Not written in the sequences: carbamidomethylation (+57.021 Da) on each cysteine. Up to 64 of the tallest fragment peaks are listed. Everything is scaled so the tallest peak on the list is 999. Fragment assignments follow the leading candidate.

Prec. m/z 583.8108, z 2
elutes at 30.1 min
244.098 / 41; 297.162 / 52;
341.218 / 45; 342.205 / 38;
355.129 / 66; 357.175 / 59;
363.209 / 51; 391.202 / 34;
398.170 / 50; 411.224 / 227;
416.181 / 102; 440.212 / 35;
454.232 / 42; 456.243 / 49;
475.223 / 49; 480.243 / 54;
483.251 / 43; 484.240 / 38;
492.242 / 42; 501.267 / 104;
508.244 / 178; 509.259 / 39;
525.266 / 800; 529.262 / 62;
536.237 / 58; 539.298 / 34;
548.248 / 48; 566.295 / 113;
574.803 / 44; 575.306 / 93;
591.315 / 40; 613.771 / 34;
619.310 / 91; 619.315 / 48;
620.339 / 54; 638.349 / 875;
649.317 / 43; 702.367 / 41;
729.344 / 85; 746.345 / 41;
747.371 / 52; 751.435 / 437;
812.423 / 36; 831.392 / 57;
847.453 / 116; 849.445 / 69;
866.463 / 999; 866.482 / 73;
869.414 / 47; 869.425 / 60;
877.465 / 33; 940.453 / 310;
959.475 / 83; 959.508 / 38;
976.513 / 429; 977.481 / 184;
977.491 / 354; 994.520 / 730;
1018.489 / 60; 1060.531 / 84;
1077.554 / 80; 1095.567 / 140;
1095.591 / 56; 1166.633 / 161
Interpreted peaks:
- int LIN, 341.22
- int DLI, 342.21
- int QDL, 357.18
- b4-H2O, 398.17
- y3, 411.22
- b4, 416.18
- int DLIN, 456.24
- int INYT, 492.24
- a5, 501.27
- y4-NH3, 508.24
- y4, 525.27
- b5, 529.26
- precursor-H2O++, 574.80
- y5-H2O, 620.34
- y5, 638.35
- y6, 751.44
- y7, 866.46
- y8-H2O, 976.51
- y8-NH3, 977.49
- y8, 994.52
- y9-H2O, 1077.55
- y9, 1095.57
Putative IDs:
1. ATQDLINYTK, probability 99%
PTMs: none
Cleavages seen: 7 of 9
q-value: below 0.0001
Order taken from the database: Y8-K10

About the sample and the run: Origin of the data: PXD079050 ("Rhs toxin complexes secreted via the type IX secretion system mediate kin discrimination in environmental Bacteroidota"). The sample analysed here came from Chryseobacterium nematophagum. Sample conditions: material: culture supernatant (secreted proteins); genotype: wild type; time: overnight culture; extract: TCA precipitation. Proteolysis: trypsin. Run on timsTOF HT.